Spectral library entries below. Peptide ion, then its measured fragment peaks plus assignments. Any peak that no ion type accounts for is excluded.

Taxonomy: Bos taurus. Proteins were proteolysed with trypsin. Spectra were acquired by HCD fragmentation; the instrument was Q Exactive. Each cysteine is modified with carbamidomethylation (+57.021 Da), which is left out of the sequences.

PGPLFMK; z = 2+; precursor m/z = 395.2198
147.1124 / 29% = y1
148.1176 / 2% = y1 isotope
155.0811 / 39% = b2
183.1493 / 9% = internal PL-CO
211.1445 / 10% = internal PL
251.1212 / 4% = internal FM-CO
252.1349 / 4% = b3
260.1426 / 3% = y2-H2O
268.1646 / 10% = internal GPL
278.1525 / 24% = y2
279.1155 / 3% = internal FM
318.1828 / 30% = y5++
337.2218 / 15% = a4
358.2110 / 20% = internal PLF
365.2164 / 15% = b4
415.2341 / 8% = internal GPLF
425.2207 / 27% = y3
484.2919 / 13% = a5
489.2534 / 4% = internal PLFM
512.2857 / 21% = b5
538.3077 / 12% = y4
635.3583 / 48% = y5
643.3258 / 5% = b6
692.3788 / 100% = y6
Confidence: 0.99

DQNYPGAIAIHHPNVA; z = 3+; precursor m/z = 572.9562
155.0809 / 9% = internal PG
189.1230 / 4% = y2
212.1027 / 17% = internal PN
216.0981 / 5% = a2
226.0820 / 19% = b2-H2O
226.1181 / 24% = internal PGA
227.0661 / 24% = b2-NH3
235.1184 / 5% = internal HP
244.0924 / 69% = b2
250.1183 / 39% = internal NY-CO
275.1248 / 11% = internal HH
278.1125 / 8% = internal NY
311.1732 / 12% = internal PNV
339.2009 / 10% = internal PGAI
341.1083 / 15% = b3-NH3
358.1349 / 28% = b3
388.2092 / 6% = internal IHH
400.2184 / 27% = y4
410.2390 / 13% = internal PGAIA
459.2454 / 10% = internal AIHH
521.1978 / 9% = b4
523.3223 / 6% = internal PGAIAI
537.2784 / 12% = y5
550.3048 / 12% = y11++
590.3192 / 9% = y12-NH3++
598.8298 / 100% = y12++
674.3378 / 18% = y6
680.3606 / 13% = y13++
737.3859 / 6% = y14++
746.3156 / 5% = b7
787.4200 / 14% = y7
858.4562 / 36% = y8
971.5457 / 14% = y9
1042.5778 / 5% = y10
1099.5934 / 10% = y11
1196.6525 / 23% = y12
Confidence: 0.99

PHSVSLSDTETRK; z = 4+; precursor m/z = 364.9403
147.1128 / 25% = y1
173.1286 / 49% = internal SL-CO
175.0722 / 15% = internal SD-CO
183.1125 / 20% = internal SL-H2O
187.1079 / 36% = internal SV
201.1230 / 17% = internal SL
203.0662 / 20% = internal SD
225.0983 / 35% = internal HS
235.1192 / 86% = b2
254.6299 / 11% = b5++
304.1406 / 12% = b3-H2O
308.6742 / 9% = y5-H2O++
317.6799 / 41% = y5++
322.1507 / 15% = b3
375.1931 / 23% = y6++
403.2121 / 13% = b4-H2O
404.2628 / 32% = y3
409.7043 / 20% = y7-H2O++
418.7090 / 100% = y7++
421.2201 / 11% = b4
475.2493 / 18% = y8++
480.2569 / 9% = a5
490.2403 / 31% = b5-H2O
508.2516 / 19% = b5
518.7684 / 11% = y9++
533.3030 / 27% = y4
634.3516 / 49% = y5
749.3779 / 19% = y6
836.4112 / 37% = y7
Confidence: 0.99